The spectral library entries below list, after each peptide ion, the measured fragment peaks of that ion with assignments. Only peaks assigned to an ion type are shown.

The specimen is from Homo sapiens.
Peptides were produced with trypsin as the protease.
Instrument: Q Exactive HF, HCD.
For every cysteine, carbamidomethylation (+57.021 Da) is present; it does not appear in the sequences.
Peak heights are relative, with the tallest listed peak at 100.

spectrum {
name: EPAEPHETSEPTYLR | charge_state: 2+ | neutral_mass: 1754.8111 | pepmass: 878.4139
m/z (Th),rel. int. [%],assignment
1329.646,69,y11+
1095.538,58,y9+
1089.449,8,b10-H2O+
966.488,59,y8+
869.409,100,precursor-H2O++
865.442,21,y7+
813.891,14,y14++
720.845,16,y12-H2O++
665.327,72,y11++
649.367,47,y5+
643.286,13,b6-H2O+
616.800,32,y10++
298.141,8,b3+
280.129,13,b3-H2O+
265.117,12,int. TY
235.119,31,int. PH
227.103,7,b2+
207.124,8,int. PH-CO
201.087,15,int. AE
199.108,8,a2+
175.119,21,y1+
}
Certainty: almost certain

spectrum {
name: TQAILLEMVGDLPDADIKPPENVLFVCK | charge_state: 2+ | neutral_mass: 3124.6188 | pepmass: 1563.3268
m/z (Th),rel. int. [%],assignment
2127.094,20,y19+
1841.933,32,y16+
1443.804,27,y12+
1202.621,100,y10+
900.485,10,b8+
769.441,25,b7+
640.407,9,b6+
553.279,9,y4+
527.318,11,b5+
414.235,25,b4+
406.214,7,y3+
307.143,9,y2+
301.151,30,b3+
230.115,6,b2+
}
Certainty: almost certain

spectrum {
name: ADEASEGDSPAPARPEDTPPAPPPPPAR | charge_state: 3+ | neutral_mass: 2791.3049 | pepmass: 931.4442
m/z (Th),rel. int. [%],assignment
1797.781,24,b18+ isotope
1796.770,19,b18+
1695.689,19,b17+
1438.732,7,y14+
1239.608,12,y25++ isotope
1239.112,7,y25++
1203.585,47,y24++
1160.569,39,y23++ isotope
1160.074,20,y23++
1097.615,44,y11+
1095.547,68,y22++
1067.039,14,y21++
1010.028,83,y20++ isotope
1009.524,60,y20++
996.564,45,y10+
966.010,82,y19++
899.514,61,y9+
881.971,37,y17++
862.302,5,b9+
802.457,15,y8+
797.912,7,y15++
731.420,100,y7+
634.370,31,y6+
585.215,7,b6-H2O+
537.313,25,y5+
498.785,83,y10++
456.174,12,b5-H2O+
440.259,14,y4+
387.151,6,b4+
369.138,6,b4-H2O+
366.213,61,y7++
317.687,18,y6++
316.114,41,b3+
266.150,15,int. PAP
245.077,7,int. DE
}
Certainty: almost certain

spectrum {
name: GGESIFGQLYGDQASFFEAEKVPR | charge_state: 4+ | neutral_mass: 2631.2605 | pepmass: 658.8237
m/z (Th),rel. int. [%],assignment
1280.671,46,y11+
1209.626,87,y10+
1122.596,57,y9+
975.526,100,y8+
928.965,19,y16++
889.439,11,b9+
872.423,62,y15++
871.426,10,b9-H2O+
863.911,9,y15-NH3++
828.458,85,y7+
790.889,84,y14++
782.383,15,y14-NH3++
781.880,13,y14-H2O++
776.353,14,b8+
762.379,19,y13++
758.343,14,b8-H2O+
704.861,20,y12++
699.414,85,y6+
696.350,36,y12-NH3++
695.856,15,y12-H2O++
640.835,48,y11++
628.379,38,y5+
605.315,55,y10++
573.265,8,b6-H2O+
561.802,24,y9++
499.335,42,y4+
488.268,23,y8++
464.178,8,int. YGDQ
446.237,10,int. IFGQ
444.213,15,b5+
426.198,17,b5-H2O+
416.214,13,a5+
372.152,10,int. GDQA
371.239,43,y3+
350.212,8,y6++
336.119,16,int. YGD
333.156,47,int. FGQ
331.124,19,b4+
313.114,28,b4-H2O+
301.115,21,int. GDQ
299.172,18,int. GQL
277.118,9,int. FE
272.171,73,y2+
255.145,14,y2-NH3+
244.093,37,b3+
235.107,8,int. SF
221.092,8,int. YG
217.082,10,int. ES
207.113,20,int. SF-CO
205.097,10,int. FG
199.071,13,int. ES-H2O
186.087,29,int. GQ
}
Certainty: almost certain

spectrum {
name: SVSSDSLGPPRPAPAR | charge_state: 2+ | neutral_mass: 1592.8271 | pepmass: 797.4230
m/z (Th),rel. int. [%],assignment
1419.711,11,b15+
1391.720,8,a15+
1390.700,4,y14-NH3+
1251.632,5,b13+
1083.549,3,b11+
918.516,4,y9+
901.501,27,y9-NH3+
844.472,20,y8-NH3+
788.413,18,precursor-H2O++
704.370,3,y14++
581.794,11,b12-H2O++
563.236,3,b6+
559.825,100,y11++
516.311,4,y10++
511.300,18,y5+
431.257,10,y8++
343.209,8,y3+
326.182,4,y3-NH3+
274.139,3,b3+
201.123,2,int. SL
187.107,11,b2+
175.119,36,y1+
173.128,4,int. SL-CO
159.113,16,a2+
}
Certainty: almost certain